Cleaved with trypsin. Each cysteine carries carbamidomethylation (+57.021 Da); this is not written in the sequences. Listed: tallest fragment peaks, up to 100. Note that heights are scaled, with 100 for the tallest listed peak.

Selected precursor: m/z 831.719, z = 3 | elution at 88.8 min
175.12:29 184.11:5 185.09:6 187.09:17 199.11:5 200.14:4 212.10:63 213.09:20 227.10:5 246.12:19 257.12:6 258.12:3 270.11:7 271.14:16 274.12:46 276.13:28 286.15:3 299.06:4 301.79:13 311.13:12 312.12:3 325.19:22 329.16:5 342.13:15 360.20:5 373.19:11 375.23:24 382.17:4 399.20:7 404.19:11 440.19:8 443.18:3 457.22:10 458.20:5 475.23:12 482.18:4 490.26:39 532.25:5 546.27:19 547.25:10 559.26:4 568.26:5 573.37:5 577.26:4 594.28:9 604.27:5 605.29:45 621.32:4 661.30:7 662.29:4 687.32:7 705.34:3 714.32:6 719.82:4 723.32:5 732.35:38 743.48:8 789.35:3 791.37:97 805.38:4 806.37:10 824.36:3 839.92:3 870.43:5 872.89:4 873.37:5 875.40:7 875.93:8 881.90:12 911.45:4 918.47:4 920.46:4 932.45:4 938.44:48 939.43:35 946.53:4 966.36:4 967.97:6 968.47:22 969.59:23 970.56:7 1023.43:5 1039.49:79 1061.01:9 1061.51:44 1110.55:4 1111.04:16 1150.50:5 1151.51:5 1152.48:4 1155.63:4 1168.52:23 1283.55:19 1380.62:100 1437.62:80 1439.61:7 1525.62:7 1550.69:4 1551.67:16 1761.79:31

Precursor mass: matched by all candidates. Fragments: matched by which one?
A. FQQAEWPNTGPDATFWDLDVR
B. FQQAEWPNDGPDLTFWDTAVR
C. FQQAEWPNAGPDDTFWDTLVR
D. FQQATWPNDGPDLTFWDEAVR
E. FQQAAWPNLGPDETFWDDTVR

E, that is, FQQAAWPNLGPDETFWDDTVR.

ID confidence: 99%
Peaks accounted for:
y(11) 1380.62
y(6) 791.37
y(12) 1437.62
y(8) 1039.49
int(PN) 212.10
y(7) 938.44
y(5) 605.29
y(4) 490.26
b(6) 732.35
y(15) 1761.79
y(1) 175.12
b(2) 276.13
y(3) 375.23
y(9) 1168.52
int(PNL) 325.19
int(PD) 213.09
b(5) 546.27
y(10) 1283.55
int(QAA) 271.14
int(PDE) 342.13
b(4) 475.23
b(3) 404.19
b(4)-H2O 457.22
int(PNLGPD) 594.28
int(QQAA) 399.20
int(GPD) 270.11
int(PD-CO) 185.09
int(QQ) 257.12
y(9)-NH3 1151.51
int(AAW) 329.16
y(9)-H2O 1150.50
int(PN-CO) 184.11
b(4)-NH3 458.20
y(13) 1550.69
y(15)-NH3²⁺ 872.89
y(14)-NH3²⁺ 824.36
b(2)-H2O 258.12